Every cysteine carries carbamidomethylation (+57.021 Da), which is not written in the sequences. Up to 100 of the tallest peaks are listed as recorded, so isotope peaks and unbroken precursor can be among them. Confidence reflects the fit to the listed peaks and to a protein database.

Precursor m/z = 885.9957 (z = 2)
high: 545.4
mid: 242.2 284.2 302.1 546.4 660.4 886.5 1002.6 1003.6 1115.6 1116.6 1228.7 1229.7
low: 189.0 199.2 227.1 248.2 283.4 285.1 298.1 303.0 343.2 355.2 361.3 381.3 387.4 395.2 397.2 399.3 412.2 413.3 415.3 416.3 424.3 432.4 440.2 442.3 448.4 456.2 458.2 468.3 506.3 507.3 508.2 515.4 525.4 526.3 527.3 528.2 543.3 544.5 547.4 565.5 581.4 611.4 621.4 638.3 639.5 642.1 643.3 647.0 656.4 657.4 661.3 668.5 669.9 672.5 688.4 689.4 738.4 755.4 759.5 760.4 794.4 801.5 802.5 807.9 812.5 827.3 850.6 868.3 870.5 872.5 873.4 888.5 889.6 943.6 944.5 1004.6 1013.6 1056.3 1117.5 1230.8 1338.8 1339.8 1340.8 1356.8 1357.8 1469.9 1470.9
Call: STIIQLINEVDPSLTK
How sure: 0.99
Close rivals: nothing close
Modifications: none; Calculated mass: 1769.9775 Da; Mass error: -0.4 ppm; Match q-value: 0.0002; Observed mass: 1769.977 Da; Residues whose order the peaks leave open: S1-T2, T15-K16
Fragment annotation: b2 = 189.0 | y2 = 248.2 | b3-H2O = 284.2 | b3 = 302.1 | y3 = 361.3 | a4 = 387.4 | b4-H2O = 397.2 | b4 = 415.3 | b4 isotope = 416.3 | y4 = 448.4 | a5 = 515.4 | b5-H2O = 525.4 | b5 = 543.3 | b5 isotope = 544.5 | y5 = 545.4 | y5 isotope = 546.4 | b6-H2O = 638.3 | b6 = 656.4 | b6 isotope = 657.4 | y6 = 660.4 | y6 isotope = 661.3 | y7 = 759.5 | y7 isotope = 760.4 | y8-H2O = 870.5 | y8 = 888.5 | y8 isotope = 889.6 | y9 = 1002.6 | y9 isotope = 1003.6 | y10 = 1115.6 | y10 isotope = 1116.6 | y11 = 1228.7 | y11 isotope = 1229.7 | y12-H2O = 1338.8 | y12-NH3 = 1339.8 | y12-NH3 isotope = 1340.8 | y12 = 1356.8 | y12 isotope = 1357.8 | y13 = 1469.9 | y13 isotope = 1470.9

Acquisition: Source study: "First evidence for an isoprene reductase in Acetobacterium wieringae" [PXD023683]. Conditions of this sample: organism: enrichment culture (Acetobacterium wieringae and Comamonas sp.); material: cells; medium: H2/bicarbonate minimal medium; treatment: isoprene; time: 10 days. Proteins were cut into peptides with trypsin. These are HCD spectra acquired on Orbitrap Fusion Lumos. MS2 resolution: low (0.5 m/z tolerance).